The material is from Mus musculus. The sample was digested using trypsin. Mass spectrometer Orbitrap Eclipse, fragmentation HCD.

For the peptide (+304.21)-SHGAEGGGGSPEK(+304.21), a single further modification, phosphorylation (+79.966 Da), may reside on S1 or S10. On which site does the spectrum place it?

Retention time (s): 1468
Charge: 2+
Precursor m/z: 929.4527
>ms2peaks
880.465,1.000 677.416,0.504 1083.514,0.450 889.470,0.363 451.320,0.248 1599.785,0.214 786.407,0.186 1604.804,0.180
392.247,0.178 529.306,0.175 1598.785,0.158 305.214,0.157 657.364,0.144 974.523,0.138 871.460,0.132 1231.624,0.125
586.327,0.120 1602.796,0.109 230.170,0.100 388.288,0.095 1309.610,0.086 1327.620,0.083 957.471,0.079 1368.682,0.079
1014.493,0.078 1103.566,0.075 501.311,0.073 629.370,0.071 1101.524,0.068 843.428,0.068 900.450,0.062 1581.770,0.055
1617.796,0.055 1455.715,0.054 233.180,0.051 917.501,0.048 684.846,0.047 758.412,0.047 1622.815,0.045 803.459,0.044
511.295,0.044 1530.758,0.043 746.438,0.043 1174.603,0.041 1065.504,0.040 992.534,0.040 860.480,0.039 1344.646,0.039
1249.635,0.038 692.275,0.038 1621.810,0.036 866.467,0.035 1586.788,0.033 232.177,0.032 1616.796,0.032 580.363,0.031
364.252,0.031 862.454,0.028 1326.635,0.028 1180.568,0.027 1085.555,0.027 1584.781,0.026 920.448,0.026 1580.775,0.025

Site: S10. Peptide: (+304.21)-SHGAEGGGGS(+79.97)PEK(+304.21). Judged by b1+ at 392.247, b2+ at 529.306 and b5+ at 786.407, the fit is to S10 and not to S1.

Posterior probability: 0.99
Labelled peaks: 451.320: y1+ +K(+304.21), 580.363: y2+ +E, 677.416: y3+ +P, 392.247: b1+ +(+304.21)-S, 529.306: b2+ +H, 586.327: b3+ +G, 657.364: b4+ +A, 786.407: b5+ +E, 843.428: b6+ +G, 900.450: b7+ +G, 957.471: b8+ +G, 1014.493: b9+ +G, 746.438: y4-H3PO4+, 803.459: y5-H3PO4+, 860.480: y6-H3PO4+, 917.501: y7-H3PO4+, 974.523: y8-H3PO4+, 1103.566: y9-H3PO4+, 1174.603: y10-H3PO4+, 1231.624: y11-H3PO4+, 1368.682: y12-H3PO4+, 684.846: y12-H3PO4++, 511.295: b2-H2O+, 1083.514: b10-H3PO4+, 1180.568: b11-H3PO4+, 1309.610: b12-H3PO4+, 364.252: a1+, 501.311: a2+, 629.370: a4+, 758.412: a5+, 880.465: prec-H3PO4++, 920.448: prec-H2O++, 305.214: cleaved tag